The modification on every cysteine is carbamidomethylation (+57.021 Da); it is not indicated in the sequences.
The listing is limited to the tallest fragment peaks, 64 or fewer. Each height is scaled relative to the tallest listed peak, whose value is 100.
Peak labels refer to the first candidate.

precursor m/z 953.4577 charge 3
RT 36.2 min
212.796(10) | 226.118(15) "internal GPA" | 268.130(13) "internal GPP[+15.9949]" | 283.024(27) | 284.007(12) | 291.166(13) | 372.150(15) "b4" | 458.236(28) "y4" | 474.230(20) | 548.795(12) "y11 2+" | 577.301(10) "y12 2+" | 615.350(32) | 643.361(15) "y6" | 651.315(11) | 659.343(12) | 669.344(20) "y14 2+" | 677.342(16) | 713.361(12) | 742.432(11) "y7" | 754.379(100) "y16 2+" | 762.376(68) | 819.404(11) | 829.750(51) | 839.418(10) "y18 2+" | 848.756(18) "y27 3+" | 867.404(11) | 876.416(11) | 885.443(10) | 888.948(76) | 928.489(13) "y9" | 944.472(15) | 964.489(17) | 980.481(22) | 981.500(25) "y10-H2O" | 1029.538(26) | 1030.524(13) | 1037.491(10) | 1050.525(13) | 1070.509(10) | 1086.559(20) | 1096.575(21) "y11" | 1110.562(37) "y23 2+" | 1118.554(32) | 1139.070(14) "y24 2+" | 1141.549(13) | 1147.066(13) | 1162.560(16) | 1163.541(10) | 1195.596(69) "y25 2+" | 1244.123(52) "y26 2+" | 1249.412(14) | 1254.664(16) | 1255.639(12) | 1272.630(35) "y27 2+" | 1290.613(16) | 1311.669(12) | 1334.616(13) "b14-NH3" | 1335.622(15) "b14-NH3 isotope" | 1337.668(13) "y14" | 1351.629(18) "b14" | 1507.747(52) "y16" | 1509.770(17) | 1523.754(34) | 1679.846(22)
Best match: GEQGPP[+15.9949]GPP[+15.9949]GFQGLP[+15.9949]GPSGPAGEVGKPGER
P(correct): 0.35
Other contenders: something else [0.65]

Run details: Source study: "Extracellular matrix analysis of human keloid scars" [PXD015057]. The sample was prepared from Homo sapiens. Sample conditions: material: dermis (de-epithelialized skin); extract: 0.5 M sodium chloride (loosely bound ECM fraction). The proteins had been digested by trypsin. The instrument in this experiment was Q Exactive.